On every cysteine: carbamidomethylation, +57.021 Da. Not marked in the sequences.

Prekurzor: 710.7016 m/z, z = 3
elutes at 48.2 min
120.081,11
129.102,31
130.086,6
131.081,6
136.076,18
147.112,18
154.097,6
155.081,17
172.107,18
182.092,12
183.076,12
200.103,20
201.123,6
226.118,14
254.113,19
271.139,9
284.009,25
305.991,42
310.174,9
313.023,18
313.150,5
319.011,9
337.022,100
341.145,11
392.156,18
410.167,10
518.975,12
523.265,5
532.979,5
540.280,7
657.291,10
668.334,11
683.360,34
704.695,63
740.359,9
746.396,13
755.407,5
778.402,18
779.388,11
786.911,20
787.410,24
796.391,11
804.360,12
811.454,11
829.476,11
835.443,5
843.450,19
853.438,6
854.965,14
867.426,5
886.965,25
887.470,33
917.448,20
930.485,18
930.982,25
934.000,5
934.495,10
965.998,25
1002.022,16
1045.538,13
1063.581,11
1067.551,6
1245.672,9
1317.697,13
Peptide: QAASSLQQASLKLFEM[Oxidation]AYK (0.99)
Modifications: oxidation on M16 | Chemical formula: C94H152N24O30S | Share of listed intensity explained: 59% | Protein's organism: Homo sapiens | Precursor neutral mass: 2129.083 Da | Order not fixed by the main ion series: Q1-A2, Q7-L11, E15-A17
What each peak is: 147.11 is y1 | 310.17 is y2 | 657.29 is y5 | 804.36 is y6 | 917.45 is y7 | 1045.54 is y8 | 523.27 is y8²⁺ | 786.91 is y13²⁺ | 843.45 is y14²⁺ | 886.97 is y15²⁺ | 930.49 is y16²⁺ | 966.00 is y17²⁺ | 200.10 is b2 | 271.14 is b3 | 129.10 is y1-H2O | 130.09 is y1-NH3 | 740.36 is y6-CH4SO | 778.40 is y13-NH3²⁺ | 811.45 is y14-CH4SO²⁺ | 854.97 is y15-CH4SO²⁺ | 934.00 is y17-CH4SO²⁺ | 182.09 is b2-H2O | 183.08 is b2-NH3 | 254.11 is b3-NH3 | 341.15 is b4-NH3 | 540.28 is b6-H2O | 668.33 is b7-H2O | 796.39 is b8-H2O | 867.43 is b9-H2O | 1067.55 is b11-H2O | 172.11 is a2 | 704.70 is precursor-H2O³⁺ | 201.12 is int SL | 120.08 is F immonium | 136.08 is Y immonium | 787.41 is y13²⁺ M+1 | 887.47 is y15²⁺ M+1 | 930.98 is y16²⁺ M+1 | 934.50 is y17-CH4SO²⁺ M+1

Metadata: Organism(s): Homo sapiens. The digestion used trypsin. MS/MS fragmentation: HCD.